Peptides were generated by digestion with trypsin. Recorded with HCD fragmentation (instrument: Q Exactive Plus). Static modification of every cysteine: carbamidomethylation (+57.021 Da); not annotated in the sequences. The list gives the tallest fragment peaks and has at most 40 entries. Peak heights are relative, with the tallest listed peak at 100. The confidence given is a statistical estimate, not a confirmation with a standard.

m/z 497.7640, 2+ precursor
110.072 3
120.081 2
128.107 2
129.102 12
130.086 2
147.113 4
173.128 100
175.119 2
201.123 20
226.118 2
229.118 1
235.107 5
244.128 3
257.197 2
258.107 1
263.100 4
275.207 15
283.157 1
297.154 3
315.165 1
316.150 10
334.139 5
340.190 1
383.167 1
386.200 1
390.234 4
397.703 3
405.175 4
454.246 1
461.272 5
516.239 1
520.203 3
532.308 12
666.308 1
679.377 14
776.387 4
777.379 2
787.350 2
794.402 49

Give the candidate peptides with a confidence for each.
SIDFAADKK
Confidence: firm

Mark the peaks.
{"147.113": "y1", "275.207": "y2", "390.234": "y3", "461.272": "y4", "532.308": "y5", "679.377": "y6", "340.190": "y6^2", "794.402": "y7", "397.703": "y7^2", "454.246": "y8^2", "201.123": "b2", "316.150": "b3", "129.102": "y1-H2O", "130.086": "y1-NH3", "257.197": "y2-H2O", "776.387": "y7-H2O", "777.379": "y7-NH3", "516.239": "b5-H2O", "173.128": "a2", "229.118": "internal-ID", "235.107": "internal-DF-CO", "244.128": "internal-DK", "258.107": "internal-AAD", "263.100": "internal-DF", "315.165": "internal-ADK", "334.139": "internal-DFA", "386.200": "internal-AADK", "405.175": "internal-DFAA", "120.081": "immonium F"}

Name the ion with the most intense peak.
The signal at m/z 173.128 corresponds to a2, namely the first 2 residues (SI), charge 1+, minus CO.

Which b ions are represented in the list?
b2 and b3.